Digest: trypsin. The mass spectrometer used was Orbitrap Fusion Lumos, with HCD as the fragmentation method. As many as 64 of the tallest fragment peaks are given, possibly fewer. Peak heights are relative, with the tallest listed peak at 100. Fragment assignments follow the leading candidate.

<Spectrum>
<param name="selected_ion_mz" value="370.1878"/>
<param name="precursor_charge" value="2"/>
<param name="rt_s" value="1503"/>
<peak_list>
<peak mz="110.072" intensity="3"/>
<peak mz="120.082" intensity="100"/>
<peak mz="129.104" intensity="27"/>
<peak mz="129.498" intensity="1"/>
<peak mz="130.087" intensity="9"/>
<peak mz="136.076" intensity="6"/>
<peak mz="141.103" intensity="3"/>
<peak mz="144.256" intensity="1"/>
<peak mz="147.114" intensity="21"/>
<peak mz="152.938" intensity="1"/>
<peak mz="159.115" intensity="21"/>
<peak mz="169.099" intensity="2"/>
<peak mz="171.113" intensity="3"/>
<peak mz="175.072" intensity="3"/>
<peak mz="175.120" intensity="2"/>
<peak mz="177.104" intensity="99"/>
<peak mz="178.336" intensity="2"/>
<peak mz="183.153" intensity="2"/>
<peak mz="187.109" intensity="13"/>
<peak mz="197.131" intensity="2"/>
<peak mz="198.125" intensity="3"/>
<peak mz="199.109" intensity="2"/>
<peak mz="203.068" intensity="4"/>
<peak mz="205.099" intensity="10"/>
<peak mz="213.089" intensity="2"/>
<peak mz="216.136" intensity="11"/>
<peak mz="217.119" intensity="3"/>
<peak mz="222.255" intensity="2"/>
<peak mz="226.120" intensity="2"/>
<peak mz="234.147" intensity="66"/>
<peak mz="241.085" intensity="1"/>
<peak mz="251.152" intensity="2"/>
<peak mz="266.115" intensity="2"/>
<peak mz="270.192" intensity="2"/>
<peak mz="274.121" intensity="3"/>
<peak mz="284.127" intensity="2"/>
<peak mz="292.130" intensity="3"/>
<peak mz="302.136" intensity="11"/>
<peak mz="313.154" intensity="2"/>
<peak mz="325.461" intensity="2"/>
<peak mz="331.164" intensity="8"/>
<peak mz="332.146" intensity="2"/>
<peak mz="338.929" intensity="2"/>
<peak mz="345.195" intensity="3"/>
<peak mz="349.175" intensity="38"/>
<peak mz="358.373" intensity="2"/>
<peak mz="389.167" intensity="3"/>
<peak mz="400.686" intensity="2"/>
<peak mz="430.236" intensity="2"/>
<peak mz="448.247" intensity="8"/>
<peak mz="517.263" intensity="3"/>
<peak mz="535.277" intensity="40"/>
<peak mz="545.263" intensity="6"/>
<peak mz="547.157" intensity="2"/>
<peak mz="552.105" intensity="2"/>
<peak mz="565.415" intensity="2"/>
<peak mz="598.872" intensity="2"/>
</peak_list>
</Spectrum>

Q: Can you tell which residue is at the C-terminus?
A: Lysine [K].

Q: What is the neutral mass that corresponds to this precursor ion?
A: Applying (m/z − 1.00728) × 2 yields 738.361 Da.

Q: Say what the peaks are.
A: 147.114 [y1], 234.147 [y2], 349.175 [y3], 448.247 [y4], 535.277 [y5], 205.099 [b2], 292.130 [b3], 129.104 [y1-H2O], 130.087 [y1-NH3], 216.136 [y2-H2O], 217.119 [y2-NH3], 331.164 [y3-H2O], 332.146 [y3-NH3], 430.236 [y4-H2O], 517.263 [y5-H2O], 274.121 [b3-H2O], 177.104 [a2], 159.115 [SV-CO internal], 169.099 [SV-H2O internal], 175.072 [DS-CO internal], 187.109 [SV internal], 203.068 [DS internal], 284.127 [SVD-H2O internal], 302.136 [SVD internal], 389.167 [SVDS internal], 120.082 [imm(F)]

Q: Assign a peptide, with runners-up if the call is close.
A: GFSVDSK
Assignment confidence: 0.99
Next best: none close

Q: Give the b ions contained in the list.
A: b2 and b3.

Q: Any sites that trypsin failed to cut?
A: No, none.

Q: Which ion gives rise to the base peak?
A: Peak at m/z 120.082, assigned imm(F): the immonium ion of phenylalanine.